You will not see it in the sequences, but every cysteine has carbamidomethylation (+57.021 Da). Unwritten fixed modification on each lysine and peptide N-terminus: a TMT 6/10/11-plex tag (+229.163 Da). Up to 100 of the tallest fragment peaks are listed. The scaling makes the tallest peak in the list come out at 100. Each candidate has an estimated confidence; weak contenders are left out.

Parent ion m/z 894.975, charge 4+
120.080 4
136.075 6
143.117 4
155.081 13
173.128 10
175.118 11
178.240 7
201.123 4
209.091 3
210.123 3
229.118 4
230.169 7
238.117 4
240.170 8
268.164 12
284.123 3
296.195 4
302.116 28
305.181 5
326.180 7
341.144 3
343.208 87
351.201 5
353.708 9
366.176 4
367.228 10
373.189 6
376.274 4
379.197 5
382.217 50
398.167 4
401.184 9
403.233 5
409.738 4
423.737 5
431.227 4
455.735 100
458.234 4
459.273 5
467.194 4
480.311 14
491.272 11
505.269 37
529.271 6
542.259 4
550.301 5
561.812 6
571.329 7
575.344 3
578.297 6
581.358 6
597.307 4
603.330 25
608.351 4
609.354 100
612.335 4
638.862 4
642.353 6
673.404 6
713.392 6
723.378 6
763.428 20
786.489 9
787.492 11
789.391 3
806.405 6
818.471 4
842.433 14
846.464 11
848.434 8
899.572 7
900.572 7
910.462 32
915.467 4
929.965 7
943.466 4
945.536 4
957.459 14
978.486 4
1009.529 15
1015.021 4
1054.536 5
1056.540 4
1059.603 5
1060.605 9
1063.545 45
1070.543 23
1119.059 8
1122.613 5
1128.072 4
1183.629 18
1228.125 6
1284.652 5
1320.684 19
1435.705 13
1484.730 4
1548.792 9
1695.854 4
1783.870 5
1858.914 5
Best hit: HLEPGM[+15.9949]VLTVEPGIYFIDHLLDEALADPAR
Reliability: firm
PTMs: oxidation on M6 | Elemental formula: C160[13C]4H255N38[15N]O48S | Intensity explained: 79% | Bonds covered: 26 of 29 | Protein match: Xaa-Pro dipeptidase (PEPD, A0ABI7X4S9) | Location: 454-483 | Organism: Felis catus | Precursor neutral mass: 3575.871 Da
Annotated peaks:
imm. F: 120.080
imm. Y: 136.075
internal-PG: 155.081
internal-TV-CO: 173.128
y1: 175.118
internal-TV: 201.123
internal-VE: 229.118
intact tag: 230.169
internal-PGI: 268.164
internal-EPG: 284.123
internal-PGM[+15.9949]: 302.116
b3++: 305.181
y3-NH3: 326.180
y3: 343.208
b4++: 353.708
internal-IDH: 366.176
b1: 367.228
b5++: 382.217
internal-PGM[+15.9949]V: 401.184
internal-PGIY: 431.227
b6++: 455.735
y4: 458.234
b2: 480.311
b7++: 505.269
y5: 529.271
b8++: 561.812
internal-PGIYF: 578.297
a3: 581.358
b9-H2O++: 603.330
b3: 609.354
b9++: 612.335
y6: 642.353
y7: 713.392
b5: 763.428
y8: 842.433
b6-CH4SO: 846.464
y15++: 848.434
b6: 910.462
y16++: 929.965
b7-CH4SO: 945.536
y9: 957.459
b7: 1009.529
y19-H2O++: 1054.536
y19++: 1063.545
y10: 1070.543
y20-H2O++: 1119.059
b8: 1122.613
y20++: 1128.072
y11: 1183.629
y22++: 1228.125
y12: 1320.684
y13: 1435.705
y14: 1548.792
y15: 1695.854
y16: 1858.914

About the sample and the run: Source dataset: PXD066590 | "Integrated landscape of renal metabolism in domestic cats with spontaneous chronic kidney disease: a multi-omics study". The sample was taken from Felis catus. Experimental condition: material: kidney cortex. Protease for the digest: trypsin. Source instrument: Orbitrap Fusion Lumos.